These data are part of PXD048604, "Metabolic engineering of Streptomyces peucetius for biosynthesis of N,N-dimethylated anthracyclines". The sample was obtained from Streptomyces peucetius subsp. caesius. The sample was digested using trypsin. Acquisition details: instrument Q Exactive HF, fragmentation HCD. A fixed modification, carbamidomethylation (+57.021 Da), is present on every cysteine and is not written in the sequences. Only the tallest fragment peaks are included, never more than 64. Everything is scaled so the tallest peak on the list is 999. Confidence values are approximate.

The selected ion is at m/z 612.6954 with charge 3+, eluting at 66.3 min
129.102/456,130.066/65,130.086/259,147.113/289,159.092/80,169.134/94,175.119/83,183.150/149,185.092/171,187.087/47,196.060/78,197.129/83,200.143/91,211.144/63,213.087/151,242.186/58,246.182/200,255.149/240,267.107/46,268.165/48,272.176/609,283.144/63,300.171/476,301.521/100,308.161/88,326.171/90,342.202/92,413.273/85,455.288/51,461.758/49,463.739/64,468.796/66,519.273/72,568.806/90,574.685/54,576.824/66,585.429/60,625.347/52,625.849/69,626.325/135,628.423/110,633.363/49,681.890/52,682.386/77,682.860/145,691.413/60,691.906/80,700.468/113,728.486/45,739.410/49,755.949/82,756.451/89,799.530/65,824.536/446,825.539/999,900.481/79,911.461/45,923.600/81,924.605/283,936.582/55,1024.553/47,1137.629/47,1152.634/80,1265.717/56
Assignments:
147.113	y1 +K
246.182	y2 +V
585.429	y5 +LLL
700.468	y6 +D
799.530	y7 +V
936.582	y8 +H
468.796	y8 2+
691.906	y12 2+
755.949	y13 2+ +K
213.087	b2 +DP
326.171	b3 +L
900.481	b8
519.273	b9 2+ +H
568.806	b10 2+ +V
626.325	b11 2+ +D
682.860	b12 2+ +L
739.410	b13 2+ +L
129.102	y1-H2O
130.086	y1-NH3
308.161	b3-H2O
185.092	a2
342.202	DLL internal
455.288	DLLL internal
756.451	y13 2+ M+1
Suggested sequence: DPLKGFLEHVDLLLVK
Posterior probability: 0.99
Mods: none; Chemical formula: C87H142N20O23; Matched intensity: 36%; Bonds covered: 11 of 15; Protein match: Large ribosomal subunit protein bL25 (rplY, A0ABY6I6D6); Position in protein: 79-94; Taxon: Streptomyces peucetius; Precursor neutral mass: 1835.064 Da; Order taken from the database: D1-P2, G5-E8